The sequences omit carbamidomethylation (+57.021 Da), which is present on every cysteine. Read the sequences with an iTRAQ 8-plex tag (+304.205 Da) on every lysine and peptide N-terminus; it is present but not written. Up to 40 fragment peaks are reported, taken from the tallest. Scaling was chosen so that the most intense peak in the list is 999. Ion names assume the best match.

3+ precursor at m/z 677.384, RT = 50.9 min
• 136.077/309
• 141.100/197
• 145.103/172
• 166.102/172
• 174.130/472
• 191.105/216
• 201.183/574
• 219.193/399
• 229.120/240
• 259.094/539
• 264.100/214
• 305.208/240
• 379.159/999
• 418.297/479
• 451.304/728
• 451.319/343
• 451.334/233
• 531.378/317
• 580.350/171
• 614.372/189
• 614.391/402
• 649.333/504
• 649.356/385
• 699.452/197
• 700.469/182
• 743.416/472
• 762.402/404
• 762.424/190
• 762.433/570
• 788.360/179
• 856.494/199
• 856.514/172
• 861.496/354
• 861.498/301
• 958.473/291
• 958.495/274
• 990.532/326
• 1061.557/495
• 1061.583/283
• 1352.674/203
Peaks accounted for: 451.319 [y1+], 614.372 [y2+], 743.416 [y3+], 856.514 [y4+], 649.356 [b4+], 762.433 [b5+], 861.498 [b6+], 990.532 [b7+], 1061.583 [b8+], 136.077 [imm Y]
Best candidate: GSAELVEAILEYK
Confidence: 99%
Calculated monoisotopic mass: 2029.1557 Da | Share of listed intensity explained: 25% | Order not shown by the fragments: G1-E4

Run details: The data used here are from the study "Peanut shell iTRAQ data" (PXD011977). Species of origin: Arachis hypogaea. Sample details: run type: fraction series; material: shell; extract: high-pH reversed-phase peptide fraction; itraq channels: mixed treatment conditions. Cleaved with trypsin. Run on TripleTOF 5600.